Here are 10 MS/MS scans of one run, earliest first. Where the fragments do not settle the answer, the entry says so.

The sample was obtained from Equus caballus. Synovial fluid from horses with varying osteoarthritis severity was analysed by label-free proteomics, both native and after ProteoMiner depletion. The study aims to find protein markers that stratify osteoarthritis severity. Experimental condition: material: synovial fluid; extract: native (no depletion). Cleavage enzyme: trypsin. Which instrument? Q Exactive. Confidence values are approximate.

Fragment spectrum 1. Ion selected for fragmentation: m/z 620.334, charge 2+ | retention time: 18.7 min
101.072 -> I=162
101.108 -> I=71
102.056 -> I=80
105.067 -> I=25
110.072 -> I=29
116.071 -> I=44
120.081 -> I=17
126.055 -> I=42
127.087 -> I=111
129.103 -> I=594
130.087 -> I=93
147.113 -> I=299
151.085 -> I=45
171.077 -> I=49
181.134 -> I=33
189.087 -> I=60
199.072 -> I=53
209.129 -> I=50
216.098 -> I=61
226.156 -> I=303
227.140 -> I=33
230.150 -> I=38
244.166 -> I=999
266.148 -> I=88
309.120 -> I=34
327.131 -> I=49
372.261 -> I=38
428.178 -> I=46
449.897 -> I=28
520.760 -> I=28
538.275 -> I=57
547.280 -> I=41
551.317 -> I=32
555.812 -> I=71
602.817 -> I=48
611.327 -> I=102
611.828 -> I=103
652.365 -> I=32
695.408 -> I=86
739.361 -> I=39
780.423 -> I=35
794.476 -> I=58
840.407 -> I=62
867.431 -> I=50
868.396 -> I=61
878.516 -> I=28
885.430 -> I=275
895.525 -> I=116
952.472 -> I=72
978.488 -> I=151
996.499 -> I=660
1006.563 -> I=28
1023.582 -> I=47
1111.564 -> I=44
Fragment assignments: none made
Leading candidate: unknown

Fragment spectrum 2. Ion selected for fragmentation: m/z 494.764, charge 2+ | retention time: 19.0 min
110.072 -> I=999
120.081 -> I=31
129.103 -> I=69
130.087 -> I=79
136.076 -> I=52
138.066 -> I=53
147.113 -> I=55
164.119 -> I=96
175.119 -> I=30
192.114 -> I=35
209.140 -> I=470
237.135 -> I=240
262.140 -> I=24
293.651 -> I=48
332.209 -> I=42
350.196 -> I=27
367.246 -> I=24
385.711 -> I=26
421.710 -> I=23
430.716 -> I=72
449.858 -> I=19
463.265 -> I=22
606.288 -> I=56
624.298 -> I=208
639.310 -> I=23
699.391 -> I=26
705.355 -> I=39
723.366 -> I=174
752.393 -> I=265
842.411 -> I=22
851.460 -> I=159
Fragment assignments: 147.11 [y(1) +K]; 639.31 [y(5)]; 752.39 [y(6) +L]; 851.46 [y(7) +V]; 237.14 [b(2) +HV]; 842.41 [b(7)]; 421.71 [b(7)^2+]; 129.10 [y(1)-H2O]; 130.09 [y(1)-NH3]; 332.21 [b(3)-H2O]; 209.14 [a(2)]; 110.07 [immonium H]
Leading candidate: HVLNQIDK and a sodium ion in place of a proton (+21.982 Da), position not fixed by the fragments (90%)

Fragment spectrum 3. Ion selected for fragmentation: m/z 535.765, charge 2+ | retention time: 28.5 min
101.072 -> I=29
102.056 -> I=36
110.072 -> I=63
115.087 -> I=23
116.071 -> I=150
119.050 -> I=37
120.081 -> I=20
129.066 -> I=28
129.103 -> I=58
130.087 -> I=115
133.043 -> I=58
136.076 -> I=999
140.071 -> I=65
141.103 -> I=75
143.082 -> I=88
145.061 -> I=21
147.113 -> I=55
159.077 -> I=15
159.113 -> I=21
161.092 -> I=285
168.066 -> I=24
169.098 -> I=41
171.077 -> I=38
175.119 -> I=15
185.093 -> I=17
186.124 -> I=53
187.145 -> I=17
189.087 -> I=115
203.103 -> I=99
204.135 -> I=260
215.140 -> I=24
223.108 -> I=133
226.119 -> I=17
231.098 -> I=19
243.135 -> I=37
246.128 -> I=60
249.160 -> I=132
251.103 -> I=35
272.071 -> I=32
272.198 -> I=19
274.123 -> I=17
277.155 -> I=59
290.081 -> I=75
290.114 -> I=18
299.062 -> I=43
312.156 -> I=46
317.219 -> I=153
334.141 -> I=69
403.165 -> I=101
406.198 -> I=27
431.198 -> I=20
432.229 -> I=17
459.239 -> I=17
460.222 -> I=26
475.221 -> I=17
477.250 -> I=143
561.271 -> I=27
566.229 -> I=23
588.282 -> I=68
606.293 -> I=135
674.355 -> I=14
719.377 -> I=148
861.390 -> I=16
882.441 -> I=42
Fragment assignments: none made
Leading candidate: not identified

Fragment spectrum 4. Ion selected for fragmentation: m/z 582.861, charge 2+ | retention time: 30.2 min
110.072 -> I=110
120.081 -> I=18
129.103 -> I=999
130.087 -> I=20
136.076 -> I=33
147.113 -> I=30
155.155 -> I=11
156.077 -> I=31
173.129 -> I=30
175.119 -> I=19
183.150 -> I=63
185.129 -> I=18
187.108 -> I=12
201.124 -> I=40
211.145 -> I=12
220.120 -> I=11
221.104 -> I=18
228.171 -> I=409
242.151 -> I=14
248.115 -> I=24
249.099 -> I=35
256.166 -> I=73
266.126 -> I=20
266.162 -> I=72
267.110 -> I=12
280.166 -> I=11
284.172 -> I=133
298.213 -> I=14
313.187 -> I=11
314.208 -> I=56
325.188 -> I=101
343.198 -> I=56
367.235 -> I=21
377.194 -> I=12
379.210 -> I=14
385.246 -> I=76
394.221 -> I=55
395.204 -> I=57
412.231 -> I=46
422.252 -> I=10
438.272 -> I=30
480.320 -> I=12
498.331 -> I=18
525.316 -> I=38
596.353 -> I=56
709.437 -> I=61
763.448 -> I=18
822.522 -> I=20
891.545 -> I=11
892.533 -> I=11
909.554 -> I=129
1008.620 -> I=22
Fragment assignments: none made
Leading candidate: none found

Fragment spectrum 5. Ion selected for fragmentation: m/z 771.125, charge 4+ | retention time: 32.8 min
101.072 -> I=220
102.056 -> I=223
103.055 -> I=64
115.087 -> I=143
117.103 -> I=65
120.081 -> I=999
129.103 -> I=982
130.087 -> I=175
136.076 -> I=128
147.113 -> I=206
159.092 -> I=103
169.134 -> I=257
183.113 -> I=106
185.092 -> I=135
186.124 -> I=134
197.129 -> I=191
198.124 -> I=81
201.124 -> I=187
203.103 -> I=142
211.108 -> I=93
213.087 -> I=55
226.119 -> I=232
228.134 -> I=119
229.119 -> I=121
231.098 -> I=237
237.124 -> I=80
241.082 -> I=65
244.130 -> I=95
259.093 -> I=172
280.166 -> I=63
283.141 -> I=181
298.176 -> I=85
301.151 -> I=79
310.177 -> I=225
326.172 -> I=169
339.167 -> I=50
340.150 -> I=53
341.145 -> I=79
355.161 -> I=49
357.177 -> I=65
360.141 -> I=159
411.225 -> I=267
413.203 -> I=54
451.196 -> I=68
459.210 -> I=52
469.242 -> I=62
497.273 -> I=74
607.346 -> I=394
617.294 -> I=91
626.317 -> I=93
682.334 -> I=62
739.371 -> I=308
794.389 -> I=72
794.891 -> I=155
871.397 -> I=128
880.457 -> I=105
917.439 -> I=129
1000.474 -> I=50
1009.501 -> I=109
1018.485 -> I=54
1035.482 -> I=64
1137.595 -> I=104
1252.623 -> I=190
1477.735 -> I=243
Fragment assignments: 147.11 [y(1) +K]; 310.18 [y(2) +Y]; 411.23 [y(3) +T]; 607.35 [y(5) +PV]; 880.46 [y(7) +SW]; 1009.50 [y(8) +E]; 1137.60 [y(9) +K]; 1252.62 [y(10) +N[Deamidated]]; 1477.74 [y(12) +PQ]; 739.37 [y(12)^2+]; 301.15 [b(3) +DGK]; 497.27 [b(5) +PV]; 626.32 [b(6) +E]; 357.18 [b(7)^2+ +S]; 917.44 [b(9) +GF]; 1018.49 [b(10) +T]; 129.10 [y(1)-H2O]; 130.09 [y(1)-NH3]; 682.33 [y(11)-NH3^2+]; 794.39 [y(13)-H2O^2+]; 794.89 [y(13)-NH3^2+]; 283.14 [b(3)-H2O]; 1000.47 [b(10)-H2O]; 169.13 [int PV-CO]; 183.11 [int VT-H2O]; 185.09 [int TT-H2O]; 186.12 [int GK]; 197.13 [int PV]; 198.12 [int QP-CO]; 201.12 [int VT]; 203.10 [int TT]; 211.11 [int VE-H2O]; 213.09 [int TE-H2O]; 226.12 [int QP]; 228.13 [int VQ]; 229.12 [int VE]; 231.10 [int TE]; 241.08 [int EE-H2O]; 244.13 [int N[Deamidated]K]; 259.09 [int EE]; 280.17 [int PVT-H2O]; 298.18 [int PVT]; 326.17 [int PVE]; 341.15 [int PQN[Deamidated]]; 360.14 [int TEE]; 413.20 [int PVES]; 459.21 [int TEEV]; 469.24 [int PQN[Deamidated]K]; 617.29 [int PVESGF]; 101.07 [immonium Q]; 102.06 [immonium E]; 120.08 [immonium F]; 136.08 [immonium Y]; 159.09 [immonium W]
Leading candidate: DGKPVESGFTTEEVQPQN[Deamidated]KESWPVTYK (95%)
Chemical formula: C137H205N33O48
Monoisotopic mass: 3080.4615 Da
Cleavages seen: 15 of 26

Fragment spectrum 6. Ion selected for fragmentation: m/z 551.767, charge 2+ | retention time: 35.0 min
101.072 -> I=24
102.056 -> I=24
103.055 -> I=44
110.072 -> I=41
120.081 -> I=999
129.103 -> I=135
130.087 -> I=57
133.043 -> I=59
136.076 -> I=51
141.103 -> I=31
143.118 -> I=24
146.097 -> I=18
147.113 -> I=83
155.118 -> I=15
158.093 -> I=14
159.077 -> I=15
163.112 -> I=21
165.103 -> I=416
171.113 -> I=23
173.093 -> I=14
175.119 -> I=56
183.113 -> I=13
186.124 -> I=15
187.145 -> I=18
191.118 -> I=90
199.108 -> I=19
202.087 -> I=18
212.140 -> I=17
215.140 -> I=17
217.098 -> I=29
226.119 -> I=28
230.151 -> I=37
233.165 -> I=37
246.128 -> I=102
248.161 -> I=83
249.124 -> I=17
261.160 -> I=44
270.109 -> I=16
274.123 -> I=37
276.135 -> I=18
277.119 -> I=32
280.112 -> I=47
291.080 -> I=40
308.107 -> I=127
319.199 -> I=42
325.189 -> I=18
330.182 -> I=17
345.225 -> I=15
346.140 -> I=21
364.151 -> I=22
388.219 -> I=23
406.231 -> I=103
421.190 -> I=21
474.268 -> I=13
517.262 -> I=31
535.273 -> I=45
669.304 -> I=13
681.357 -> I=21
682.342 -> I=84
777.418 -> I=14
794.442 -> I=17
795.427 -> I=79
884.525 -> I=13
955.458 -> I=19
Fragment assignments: 147.11 [y(1) +K]; 248.16 [y(2) +T]; 319.20 [y(3) +A]; 406.23 [y(4) +S]; 535.27 [y(5) +Q[Deamidated]]; 682.34 [y(6) +F]; 795.43 [y(7) +L]; 955.46 [y(8) +C[Carbamidomethyl]]; 308.11 [b(2) +FC[Carbamidomethyl]]; 421.19 [b(3) +L]; 129.10 [y(1)-H2O]; 130.09 [y(1)-NH3]; 230.15 [y(2)-H2O]; 388.22 [y(4)-H2O]; 517.26 [y(5)-H2O]; 777.42 [y(7)-H2O]; 280.11 [a(2)]; 159.08 [int SA]; 173.09 [int AT]; 233.17 [int LF-CO]; 246.13 [int C[Carbamidomethyl]L-CO]; 249.12 [int FQ[Deamidated]-CO]; 261.16 [int LF]; 274.12 [int C[Carbamidomethyl]L]; 277.12 [int FQ[Deamidated]]; 346.14 [int FQ[Deamidated]S-H2O]; 364.15 [int FQ[Deamidated]S]; 120.08 [immonium F]; 133.04 [immonium C(cam)]
Leading candidate: FC[Carbamidomethyl]LFQ[Deamidated]SATK (99%)
Chemical formula: C50H75N11O15S
Monoisotopic mass: 1101.5165 Da
Cleavages seen: 8 of 8

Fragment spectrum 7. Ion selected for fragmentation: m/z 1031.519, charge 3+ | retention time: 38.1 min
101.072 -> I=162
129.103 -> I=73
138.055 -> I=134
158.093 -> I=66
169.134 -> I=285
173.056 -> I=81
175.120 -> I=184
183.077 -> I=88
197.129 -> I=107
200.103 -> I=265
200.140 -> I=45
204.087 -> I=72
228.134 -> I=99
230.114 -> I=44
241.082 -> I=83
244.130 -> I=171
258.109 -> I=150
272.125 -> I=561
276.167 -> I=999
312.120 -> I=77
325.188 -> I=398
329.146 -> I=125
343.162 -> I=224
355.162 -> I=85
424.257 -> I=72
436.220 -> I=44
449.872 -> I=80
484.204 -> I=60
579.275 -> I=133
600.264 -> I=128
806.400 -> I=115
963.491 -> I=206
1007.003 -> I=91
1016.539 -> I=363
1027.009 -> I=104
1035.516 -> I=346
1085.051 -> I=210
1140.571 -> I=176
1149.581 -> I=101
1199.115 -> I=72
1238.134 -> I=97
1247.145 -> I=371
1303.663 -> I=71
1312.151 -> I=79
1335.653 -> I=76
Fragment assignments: 175.12 [y(1) +R]; 276.17 [y(2) +T]; 579.28 [y(5) +TSD]; 806.40 [y(8) +GAV]; 1016.54 [y(10) +PL]; 963.49 [y(17)^2+]; 1007.00 [y(18)^2+ +S]; 1035.52 [y(19)^2+ +G]; 1085.05 [y(20)^2+ +V]; 1247.15 [y(23)^2+ +PVQ]; 173.06 [b(2) +DG]; 272.13 [b(3) +V]; 343.16 [b(4) +A]; 600.26 [b(6) +QE]; 158.09 [y(1)-NH3]; 1027.01 [y(19)-NH3^2+]; 1140.57 [y(21)-NH3^2+]; 1238.13 [y(23)-H2O^2+]; 244.13 [a(3)]; 169.13 [int PV-CO]; 197.13 [int PV]; 200.10 [int AQ]; 200.14 [int VQ-CO]; 228.13 [int VQ]; 230.11 [int QE-CO]; 258.11 [int QE]; 325.19 [int PVQ]; 329.15 [int AQE]; 355.16 [int QEP]; 424.26 [int PVQV]; 101.07 [immonium Q]
Leading candidate: DGVAQEPVQVGSPTIEH[Carbamidomethyl]QFPLGAVTSDTR (30%) / DGVAQEPVQVGSPTIE[Carbamidomethyl]HQFPLGAVTSDTR (10%)
Positional isomers that this scan does not fully resolve.

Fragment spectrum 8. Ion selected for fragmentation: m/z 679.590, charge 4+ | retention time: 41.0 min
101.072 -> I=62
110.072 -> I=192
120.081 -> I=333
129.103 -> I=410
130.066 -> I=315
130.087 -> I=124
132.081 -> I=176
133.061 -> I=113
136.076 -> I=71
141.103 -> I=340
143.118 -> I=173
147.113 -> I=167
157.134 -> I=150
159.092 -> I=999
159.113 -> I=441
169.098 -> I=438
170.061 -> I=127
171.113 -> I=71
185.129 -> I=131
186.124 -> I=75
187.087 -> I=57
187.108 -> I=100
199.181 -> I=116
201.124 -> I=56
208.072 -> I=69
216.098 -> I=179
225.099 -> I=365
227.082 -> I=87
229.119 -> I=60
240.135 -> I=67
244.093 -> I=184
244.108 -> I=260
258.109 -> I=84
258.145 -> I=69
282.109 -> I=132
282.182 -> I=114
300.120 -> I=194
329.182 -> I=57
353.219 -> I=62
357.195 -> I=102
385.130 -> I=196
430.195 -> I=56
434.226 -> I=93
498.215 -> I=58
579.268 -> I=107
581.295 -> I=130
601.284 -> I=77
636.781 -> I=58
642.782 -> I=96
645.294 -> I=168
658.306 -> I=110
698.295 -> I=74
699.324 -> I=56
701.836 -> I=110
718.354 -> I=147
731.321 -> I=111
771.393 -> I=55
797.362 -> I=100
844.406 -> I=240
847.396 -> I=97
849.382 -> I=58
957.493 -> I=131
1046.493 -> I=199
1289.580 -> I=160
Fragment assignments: 147.11 [y(1) +K]; 434.23 [y(4) +GTE]; 581.30 [y(5) +F]; 718.35 [y(6) +H]; 847.40 [y(7) +E]; 1046.49 [y(9) +AQ]; 1289.58 [y(11) +N[Deamidated]Q]; 645.29 [y(11)^2+]; 701.84 [y(12)^2+ +L]; 187.11 [b(2) +SV]; 731.32 [b(7)]; 844.41 [b(8) +L]; 957.49 [b(9) +I]; 771.39 [b(14)^2+]; 129.10 [y(1)-H2O]; 130.09 [y(1)-NH3]; 258.15 [y(2)-H2O]; 579.27 [y(10)-NH3^2+]; 636.78 [y(11)-NH3^2+]; 169.10 [b(2)-H2O]; 159.11 [a(2)]; 143.12 [int GL-CO]; 171.11 [int GL]; 186.12 [int GK]; 201.12 [int DL-CO]; 216.10 [int N[Deamidated]Q-CO]; 229.12 [int DL]; 244.09 [int N[Deamidated]Q]; 244.11 [int WG]; 258.11 [int QE]; 357.20 [int IWG]; 430.20 [int DGKE]; 101.07 [immonium Q]; 110.07 [immonium H]; 120.08 [immonium F]; 159.09 [immonium W]
Leading candidate: SVDGKEDLIWGLLN[Deamidated]QAQEHFGTEK (85%) / SVDGKEDLIWGLLNQ[Deamidated]AQEHFGTEK (10%)
Positional isomers that this scan does not fully resolve.
Chemical formula: C120H183N31O41
Monoisotopic mass: 2714.3188 Da
Cleavages seen: 13 of 23

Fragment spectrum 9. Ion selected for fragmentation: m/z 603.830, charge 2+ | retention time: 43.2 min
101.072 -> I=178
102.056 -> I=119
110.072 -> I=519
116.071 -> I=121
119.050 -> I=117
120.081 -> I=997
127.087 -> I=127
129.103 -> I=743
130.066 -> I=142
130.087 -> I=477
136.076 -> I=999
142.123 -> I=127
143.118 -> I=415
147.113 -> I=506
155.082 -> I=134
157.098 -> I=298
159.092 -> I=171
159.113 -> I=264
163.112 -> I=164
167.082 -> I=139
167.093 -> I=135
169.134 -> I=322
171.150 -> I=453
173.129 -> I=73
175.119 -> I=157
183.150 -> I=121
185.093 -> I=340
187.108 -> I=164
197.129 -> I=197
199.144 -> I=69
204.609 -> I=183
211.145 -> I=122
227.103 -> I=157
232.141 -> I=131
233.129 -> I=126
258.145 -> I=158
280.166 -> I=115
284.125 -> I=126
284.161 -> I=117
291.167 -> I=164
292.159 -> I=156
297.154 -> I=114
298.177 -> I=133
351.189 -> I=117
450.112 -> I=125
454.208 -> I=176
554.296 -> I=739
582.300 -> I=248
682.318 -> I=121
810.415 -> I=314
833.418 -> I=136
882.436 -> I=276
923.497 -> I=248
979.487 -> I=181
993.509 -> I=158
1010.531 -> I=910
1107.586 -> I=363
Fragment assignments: 147.11 [y(1) +K]; 810.42 [y(6)]; 923.50 [y(7) +I]; 1010.53 [y(8) +S]; 1107.59 [y(9) +P]; 554.30 [y(9)^2+]; 197.13 [b(2) +VP]; 284.16 [b(3) +S]; 833.42 [b(7)]; 129.10 [y(1)-H2O]; 130.09 [y(1)-NH3]; 258.15 [y(2)-NH3]; 993.51 [y(8)-NH3]; 169.13 [a(2)]; 280.17 [int PSI-H2O]; 298.18 [int PSI]; 101.07 [immonium Q]; 159.09 [immonium W]
Leading candidate: VPSILDWVQK plus a sodium ion in place of a proton (+21.982 Da), site not determined (90%)

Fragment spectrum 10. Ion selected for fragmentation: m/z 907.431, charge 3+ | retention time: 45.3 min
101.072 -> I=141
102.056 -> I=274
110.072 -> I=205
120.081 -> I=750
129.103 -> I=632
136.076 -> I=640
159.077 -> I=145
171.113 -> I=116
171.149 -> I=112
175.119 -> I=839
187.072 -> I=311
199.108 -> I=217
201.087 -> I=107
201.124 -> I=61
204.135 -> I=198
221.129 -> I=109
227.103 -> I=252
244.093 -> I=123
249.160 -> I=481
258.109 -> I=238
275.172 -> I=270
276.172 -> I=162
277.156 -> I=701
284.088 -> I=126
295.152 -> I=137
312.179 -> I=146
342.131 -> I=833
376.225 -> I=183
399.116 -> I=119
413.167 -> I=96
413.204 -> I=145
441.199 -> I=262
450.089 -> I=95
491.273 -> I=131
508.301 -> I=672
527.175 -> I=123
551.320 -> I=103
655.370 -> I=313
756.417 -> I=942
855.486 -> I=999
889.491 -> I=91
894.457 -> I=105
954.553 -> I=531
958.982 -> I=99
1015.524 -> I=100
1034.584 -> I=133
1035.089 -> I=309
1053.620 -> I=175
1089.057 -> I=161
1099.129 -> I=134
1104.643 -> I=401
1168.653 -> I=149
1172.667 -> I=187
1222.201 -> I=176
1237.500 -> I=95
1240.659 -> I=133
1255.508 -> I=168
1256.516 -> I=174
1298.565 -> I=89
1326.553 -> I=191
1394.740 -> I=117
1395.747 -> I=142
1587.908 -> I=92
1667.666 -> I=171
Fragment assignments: 175.12 [y(1) +R]; 312.18 [y(2) +H]; 508.30 [y(4) +PV]; 655.37 [y(5) +F]; 756.42 [y(6) +T]; 855.49 [y(7) +V]; 954.55 [y(8) +V]; 1053.62 [y(9) +V]; 1168.65 [y(10) +D]; 1394.74 [y(12) +PE]; 187.07 [b(2) +EG]; 1255.51 [b(11)]; 1326.55 [b(12) +A]; 1667.67 [b(15) +PED]; 295.15 [y(2)-NH3]; 491.27 [y(4)-NH3]; 1237.50 [b(11)-H2O]; 102.06 [a(1)]; 159.08 [a(2)]; 171.11 [int VA]; 199.11 [int PE-CO]; 201.09 [int AE]; 201.12 [int VT]; 227.10 [int PE]; 244.09 [int DQ]; 342.13 [int PED]; 413.17 [int APED]; 441.20 [int PEDV]; 101.07 [immonium Q]; 110.07 [immonium H]; 120.08 [immonium F]; 1256.52 [b(11) isotope]; 1395.75 [y(12) isotope]
Leading candidate: EGDDQFLEVAEAPEDVVVTFPVHR plus a sodium ion in place of a proton (+21.982 Da), site not determined (90%)